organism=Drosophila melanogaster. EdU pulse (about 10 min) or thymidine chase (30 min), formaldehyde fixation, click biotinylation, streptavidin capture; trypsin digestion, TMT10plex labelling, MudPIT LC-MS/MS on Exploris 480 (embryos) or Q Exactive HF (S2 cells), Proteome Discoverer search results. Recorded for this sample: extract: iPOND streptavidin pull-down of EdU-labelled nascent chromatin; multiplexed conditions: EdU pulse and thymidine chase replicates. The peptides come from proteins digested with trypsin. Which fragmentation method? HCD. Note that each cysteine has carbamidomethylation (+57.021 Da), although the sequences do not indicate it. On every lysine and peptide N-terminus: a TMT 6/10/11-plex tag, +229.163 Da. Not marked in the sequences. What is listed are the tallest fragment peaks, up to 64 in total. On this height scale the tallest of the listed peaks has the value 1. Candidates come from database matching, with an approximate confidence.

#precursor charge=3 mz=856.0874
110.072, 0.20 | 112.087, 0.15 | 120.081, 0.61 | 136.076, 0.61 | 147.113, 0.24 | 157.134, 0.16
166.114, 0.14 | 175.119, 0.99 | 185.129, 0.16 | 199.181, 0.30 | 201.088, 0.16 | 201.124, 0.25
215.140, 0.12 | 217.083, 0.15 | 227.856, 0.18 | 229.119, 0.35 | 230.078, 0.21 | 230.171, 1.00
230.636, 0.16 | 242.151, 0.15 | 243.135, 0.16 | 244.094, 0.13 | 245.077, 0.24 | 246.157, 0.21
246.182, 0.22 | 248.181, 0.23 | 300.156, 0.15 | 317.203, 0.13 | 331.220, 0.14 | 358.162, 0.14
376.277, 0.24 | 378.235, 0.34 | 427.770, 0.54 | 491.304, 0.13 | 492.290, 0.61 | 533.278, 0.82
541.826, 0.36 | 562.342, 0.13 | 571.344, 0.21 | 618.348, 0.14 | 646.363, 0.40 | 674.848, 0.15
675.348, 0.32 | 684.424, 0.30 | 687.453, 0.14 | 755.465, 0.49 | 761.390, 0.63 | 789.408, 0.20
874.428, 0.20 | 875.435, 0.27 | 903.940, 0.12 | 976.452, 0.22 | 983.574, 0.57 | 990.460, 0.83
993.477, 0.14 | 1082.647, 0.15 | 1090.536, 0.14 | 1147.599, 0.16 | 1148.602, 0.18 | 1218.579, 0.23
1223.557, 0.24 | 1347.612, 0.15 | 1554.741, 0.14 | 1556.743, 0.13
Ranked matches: {"STDLDNDIDELIQEFEERR": "99%"}
Mass error: +0.2 ppm; Share of listed intensity explained: 40%; Source protein: RNA polymerase II subunit A C-terminal domain phosphatase SSU72 (Ssu72, Q9VWE4); Location: 166-184; Protein's organism: Drosophila melanogaster; Neutral mass: 2565.240 Da
Peak identities:
| m/z | ion |
|---|---|
| 112.087 | R-17 immonium |
| 120.081 | F immonium |
| 166.114 | y2^2 |
| 175.119 | y1 |
| 230.171 | intact tag |
| 230.636 | y3^2 |
| 317.203 | b1 |
| 331.220 | y2 |
| 358.162 | internal IDE |
| 533.278 | b3 |
| 646.363 | b4 |
| 674.848 | y10^2 |
| 761.390 | b5 |
| 875.435 | b6 |
| 976.452 | y7-17 |
| 990.460 | b7 |
| 993.477 | y7 |
| 1218.579 | b9 |
| 1347.612 | b10 |